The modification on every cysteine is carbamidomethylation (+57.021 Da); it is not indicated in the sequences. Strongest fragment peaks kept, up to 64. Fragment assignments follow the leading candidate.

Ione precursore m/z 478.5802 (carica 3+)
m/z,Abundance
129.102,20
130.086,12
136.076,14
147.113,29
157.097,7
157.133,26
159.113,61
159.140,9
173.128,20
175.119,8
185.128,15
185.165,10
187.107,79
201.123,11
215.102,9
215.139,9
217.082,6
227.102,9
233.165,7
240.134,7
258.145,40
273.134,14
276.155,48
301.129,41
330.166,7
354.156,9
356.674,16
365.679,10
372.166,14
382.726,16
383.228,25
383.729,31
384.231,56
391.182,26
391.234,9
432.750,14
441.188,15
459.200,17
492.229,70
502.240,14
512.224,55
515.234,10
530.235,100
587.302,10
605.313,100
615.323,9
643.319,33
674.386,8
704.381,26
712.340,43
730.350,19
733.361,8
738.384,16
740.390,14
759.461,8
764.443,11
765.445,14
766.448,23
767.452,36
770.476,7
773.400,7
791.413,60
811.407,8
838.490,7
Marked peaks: 147.113 is y(1) +K, 276.155 is y(2) +E, 391.182 is y(3) +D, 492.229 is y(4) +T, 605.313 is y(5) +L, 704.381 is y(6) +V, 791.413 is y(7) +S, 301.129 is b(2) +HY, 372.166 is b(3) +A, 459.200 is b(4) +S, 530.235 is b(5) +A, 643.319 is b(6) +I, 730.350 is b(7) +S, 365.679 is b(7)^2, 129.102 is y(1)-18, 130.086 is y(1)-17, 258.145 is y(2)-18, 587.302 is y(5)-18, 773.400 is y(7)-18, 354.156 is b(3)-18, 441.188 is b(4)-18, 512.224 is b(5)-18, 712.340 is b(7)-18, 356.674 is b(7)-18^2, 811.407 is b(8)-18, 273.134 is a(2), 502.240 is a(5), 615.323 is a(6), 157.133 is internal-AI-28, 159.113 is internal-SV-28, 173.128 is internal-IS-28, 185.128 is internal-AI, 187.107 is internal-SV, 201.123 is internal-IS, 215.139 is internal-LT, 217.082 is internal-TD, 330.166 is internal-LTD, 136.076 is imm Y
Call: HYASAISVLTDEK
How sure: very strong, 99%
PTMs: none
Formula: C63H100N16O22
Monoisotopic mass: 1432.7198 Da
Mass error: -0.7 ppm
Intensity explained: 75%
Cleavages seen: 11 of 12
Precursor neutral mass: 1432.719 Da

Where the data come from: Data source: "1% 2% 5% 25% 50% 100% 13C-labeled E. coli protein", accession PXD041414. Species of origin: Escherichia coli. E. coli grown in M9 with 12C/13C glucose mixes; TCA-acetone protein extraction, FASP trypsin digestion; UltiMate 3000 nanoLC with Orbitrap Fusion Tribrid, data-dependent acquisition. Conditions of this sample: material: cells; medium: M9 minimal medium with glucose; extract: TCA-acetone protein extract, FASP tryptic digest; treatment: 13C-glucose labelling; dose: 5% 13C atom abundance. The digesting enzyme was trypsin. For these measurements the instrument was Orbitrap Fusion and fragmentation was done by HCD.